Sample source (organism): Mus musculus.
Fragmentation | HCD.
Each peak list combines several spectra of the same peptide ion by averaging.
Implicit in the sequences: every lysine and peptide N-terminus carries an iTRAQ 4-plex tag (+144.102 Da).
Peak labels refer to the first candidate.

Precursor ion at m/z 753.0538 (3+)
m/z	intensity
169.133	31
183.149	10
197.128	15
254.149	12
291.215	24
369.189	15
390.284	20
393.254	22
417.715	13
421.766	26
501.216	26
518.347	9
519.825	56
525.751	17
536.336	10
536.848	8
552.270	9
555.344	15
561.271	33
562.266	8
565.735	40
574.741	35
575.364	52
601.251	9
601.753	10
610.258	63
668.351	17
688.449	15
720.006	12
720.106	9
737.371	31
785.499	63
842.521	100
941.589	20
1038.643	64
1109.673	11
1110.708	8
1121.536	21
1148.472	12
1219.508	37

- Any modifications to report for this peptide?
  Modified: yes (phosphorylation on S6).

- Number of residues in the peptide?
  19 residues.

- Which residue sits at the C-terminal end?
  Lysine, symbol K.

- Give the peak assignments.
  m/z 169.133: internal-PV-CO
m/z 197.128: internal-PV
m/z 254.149: internal-PVG
m/z 291.215: y1
m/z 369.189: b6-H3PO4^2
m/z 390.284: y2
m/z 393.254: y6^2
m/z 417.715: b7-H3PO4^2
m/z 421.766: y7^2
m/z 501.216: b8-H2O^2
m/z 518.347: y3
m/z 519.825: y9^2
m/z 525.751: b9-H3PO4^2
m/z 555.344: y10^2
m/z 561.271: b10-H3PO4^2
m/z 565.735: b9-H2O^2
m/z 574.741: b9^2
m/z 575.364: y4
m/z 601.251: b10-H2O^2
m/z 601.753: b10-H2O^2 isotope
m/z 610.258: b10^2
m/z 668.351: b5
m/z 688.449: y5
m/z 737.371: b6-H3PO4
m/z 785.499: y6
m/z 842.521: y7
m/z 941.589: y8
m/z 1038.643: y9
m/z 1109.673: y10
m/z 1121.536: b10-H3PO4
m/z 1148.472: b9
m/z 1219.508: b10

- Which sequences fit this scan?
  {"LTHGDS(+79.97)PSEAPVGPLGQVK": "98%"}

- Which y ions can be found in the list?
  y1, y2, y3, y4, y5, y6, y7, y8, y9 and y10.

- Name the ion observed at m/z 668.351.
  m/z 668.351: b5, the first 5 residues (LTHGD), charge 1+.